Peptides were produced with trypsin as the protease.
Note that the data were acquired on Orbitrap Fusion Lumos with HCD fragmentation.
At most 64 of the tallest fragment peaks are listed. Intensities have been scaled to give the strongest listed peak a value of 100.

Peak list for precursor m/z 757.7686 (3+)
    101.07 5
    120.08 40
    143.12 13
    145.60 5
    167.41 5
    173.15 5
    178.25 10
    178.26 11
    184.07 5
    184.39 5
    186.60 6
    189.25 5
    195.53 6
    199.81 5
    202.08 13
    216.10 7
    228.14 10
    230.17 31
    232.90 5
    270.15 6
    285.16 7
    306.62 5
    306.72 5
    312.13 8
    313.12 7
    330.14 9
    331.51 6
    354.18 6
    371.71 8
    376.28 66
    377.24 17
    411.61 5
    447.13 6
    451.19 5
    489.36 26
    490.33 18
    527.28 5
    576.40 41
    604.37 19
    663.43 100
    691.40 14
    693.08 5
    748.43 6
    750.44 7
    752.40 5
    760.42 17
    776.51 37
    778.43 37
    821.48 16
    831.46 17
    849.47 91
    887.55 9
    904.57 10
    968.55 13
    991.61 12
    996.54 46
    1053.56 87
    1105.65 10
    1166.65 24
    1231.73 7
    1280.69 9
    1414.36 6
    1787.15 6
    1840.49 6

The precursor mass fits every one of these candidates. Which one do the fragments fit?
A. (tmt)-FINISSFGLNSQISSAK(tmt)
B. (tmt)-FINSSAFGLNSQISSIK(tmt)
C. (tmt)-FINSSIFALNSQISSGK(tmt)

Choice B, (tmt)-FINSSAFGLNSQISSIK(tmt). Counting the matched b and y ions gives 4 for A, 18 for B and 6 for C.

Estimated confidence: 99%
Peaks accounted for: imm. Q 101.07; imm. F 120.08; internal NS-H2O 184.07; internal NS 202.08; internal SQ 216.10; internal IN 228.14; intact tag 230.17; internal GLN 285.16; internal NSQ-H2O 312.13; internal NSQ 330.14; y1 376.28; b1 377.24; y2 489.36; b2 490.33; y3 576.40; b3 604.37; y4 663.43; b4 691.40; a5 750.44; b5-H2O 760.42; y5 776.51; b5 778.43; a6 821.48; b6-H2O 831.46; b6 849.47; y6-NH3 887.55; y6 904.57; a7 968.55; y7 991.61; b7 996.54; b8 1053.56; y8 1105.65; b9 1166.65; b10 1280.69